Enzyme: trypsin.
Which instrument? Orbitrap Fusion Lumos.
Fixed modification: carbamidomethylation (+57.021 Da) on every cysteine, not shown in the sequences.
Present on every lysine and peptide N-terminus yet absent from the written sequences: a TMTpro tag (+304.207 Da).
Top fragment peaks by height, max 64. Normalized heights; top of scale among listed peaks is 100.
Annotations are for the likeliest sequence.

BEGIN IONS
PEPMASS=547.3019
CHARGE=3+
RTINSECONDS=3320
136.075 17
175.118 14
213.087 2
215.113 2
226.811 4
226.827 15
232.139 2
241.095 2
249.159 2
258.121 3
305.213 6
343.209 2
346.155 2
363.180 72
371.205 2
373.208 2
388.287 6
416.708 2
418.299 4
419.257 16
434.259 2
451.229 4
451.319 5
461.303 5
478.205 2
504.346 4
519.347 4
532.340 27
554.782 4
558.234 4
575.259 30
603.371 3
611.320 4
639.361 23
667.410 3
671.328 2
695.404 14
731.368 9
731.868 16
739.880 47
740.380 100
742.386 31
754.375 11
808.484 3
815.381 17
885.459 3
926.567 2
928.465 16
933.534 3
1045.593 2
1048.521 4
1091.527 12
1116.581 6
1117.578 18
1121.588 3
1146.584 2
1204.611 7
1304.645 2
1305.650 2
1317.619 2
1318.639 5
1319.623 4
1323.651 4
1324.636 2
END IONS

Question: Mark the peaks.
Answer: 175.118: y(1), 232.139: y(2), 363.180: y(3), 478.205: y(4), 575.259: y(5), 416.708: y(7)++, 554.782: y(9)++, 611.320: y(10)++, 419.257: b(1), 532.340: b(2), 695.404: b(3), 808.484: b(4), 639.361: b(8)++, 215.113: y(2)-NH3, 346.155: y(3)-NH3, 558.234: y(5)-NH3, 815.381: y(7)-NH3, 928.465: y(8)-NH3, 1091.527: y(9)-NH3, 1204.611: y(10)-NH3, 504.346: a(2), 667.410: a(3), 213.087: int(PD), 136.075: Imm-Y, 305.213: cleaved tag

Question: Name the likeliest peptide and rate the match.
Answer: NLYLTRPDMGR
Chance of being right: 0.99

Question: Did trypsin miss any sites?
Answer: No site was missed.